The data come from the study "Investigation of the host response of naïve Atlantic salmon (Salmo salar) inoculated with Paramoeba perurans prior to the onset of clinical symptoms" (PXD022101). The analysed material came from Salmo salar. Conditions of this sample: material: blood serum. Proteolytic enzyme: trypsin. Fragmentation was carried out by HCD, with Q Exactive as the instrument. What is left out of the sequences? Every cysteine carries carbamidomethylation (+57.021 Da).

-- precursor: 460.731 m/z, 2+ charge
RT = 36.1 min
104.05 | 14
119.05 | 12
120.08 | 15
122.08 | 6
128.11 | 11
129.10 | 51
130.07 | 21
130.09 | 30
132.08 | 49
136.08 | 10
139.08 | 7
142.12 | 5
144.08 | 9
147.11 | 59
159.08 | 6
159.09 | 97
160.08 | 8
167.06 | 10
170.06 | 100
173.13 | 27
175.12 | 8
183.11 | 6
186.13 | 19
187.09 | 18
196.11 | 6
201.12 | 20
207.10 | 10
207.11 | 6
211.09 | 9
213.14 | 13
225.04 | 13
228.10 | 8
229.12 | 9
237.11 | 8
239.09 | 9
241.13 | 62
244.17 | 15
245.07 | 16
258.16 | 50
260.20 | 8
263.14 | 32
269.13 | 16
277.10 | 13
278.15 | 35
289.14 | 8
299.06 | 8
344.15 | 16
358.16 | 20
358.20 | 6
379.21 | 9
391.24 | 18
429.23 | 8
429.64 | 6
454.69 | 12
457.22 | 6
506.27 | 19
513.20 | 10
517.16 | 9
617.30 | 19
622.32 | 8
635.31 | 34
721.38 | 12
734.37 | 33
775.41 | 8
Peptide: WVEDLMK (0.99)
PTMs: none
Formula: C42H65N9O12S
Theoretical neutral mass: 919.4473 Da
Measured neutral mass: 919.447 Da
Assignments: y1 at 147.11; y2 at 278.15; y3 at 391.24; y4 at 506.27; y5 at 635.31; y6 at 734.37; y1-H2O at 129.10; y1-NH3 at 130.09; y5-H2O at 617.30; a2 at 258.16; internal VED at 344.15; internal EDL at 358.16; internal VEDL at 457.22; immonium M at 104.05; immonium W at 159.09